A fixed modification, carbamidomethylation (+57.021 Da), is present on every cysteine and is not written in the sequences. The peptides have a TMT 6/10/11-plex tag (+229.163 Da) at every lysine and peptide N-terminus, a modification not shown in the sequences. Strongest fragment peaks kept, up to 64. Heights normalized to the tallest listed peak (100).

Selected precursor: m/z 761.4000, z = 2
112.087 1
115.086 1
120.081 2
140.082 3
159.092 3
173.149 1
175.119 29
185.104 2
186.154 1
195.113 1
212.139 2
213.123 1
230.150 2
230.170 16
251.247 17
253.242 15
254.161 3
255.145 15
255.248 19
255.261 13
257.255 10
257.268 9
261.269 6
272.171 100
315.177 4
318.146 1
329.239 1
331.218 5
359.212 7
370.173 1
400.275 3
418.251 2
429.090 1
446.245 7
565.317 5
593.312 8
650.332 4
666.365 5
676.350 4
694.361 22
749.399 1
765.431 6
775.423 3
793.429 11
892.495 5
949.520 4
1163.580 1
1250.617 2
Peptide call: ESFTVVGWDPR - near certain
Modifications: only the fixed ones; Formula: C67[13C]4H105N16[15N]O20; Calculated mass: 1520.7826 Da; Error: +1.8 ppm; Explained intensity: 69%; From protein: Biphenyl hydrolase like (BPHL, A0A3Q2G0Q8); Location: 79-89; Organism: Cyprinodon variegatus; Neutral mass: 1520.785 Da; Order not shown by the fragments: W8-D9
Ion assignments:
272.171,y2
175.119,y1
694.361,b4
230.170,cleaved tag
255.145,y2-NH3
793.429,b5
593.312,b3
446.245,b2
359.212,b1
765.431,a5
565.317,a3
892.495,b6
331.218,a1
666.365,a4
676.350,b4-H2O
949.520,b7
159.092,W immonium
775.423,b5-H2O
254.161,y2-H2O
418.251,a2
1250.617,b9
120.081,F immonium
112.087,R-NH3 immonium
1163.580,y10
370.173,y3-NH3

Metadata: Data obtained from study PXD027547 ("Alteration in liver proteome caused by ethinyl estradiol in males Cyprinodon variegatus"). This sample is of Cyprinodon variegatus origin. Liver proteins extracted in urea/thiourea/CHAPS by sonication, acetone precipitated, trypsin digested, TMT10-plex labelled, pooled, high-pH reversed-phase fractionated into 8 fractions; nanoLC (EASY-nLC) ESI-MS/MS on LTQ Orbitrap Elite. Sample conditions: run type: fraction series; material: liver; sex: male; TMT mix: 5 ethinyl estradiol 100 ng/L pools and 5 solvent control (DMSO) pools; time: 7 days exposure. The proteins had been digested by trypsin. Instrument of acquisition: LTQ Orbitrap Elite.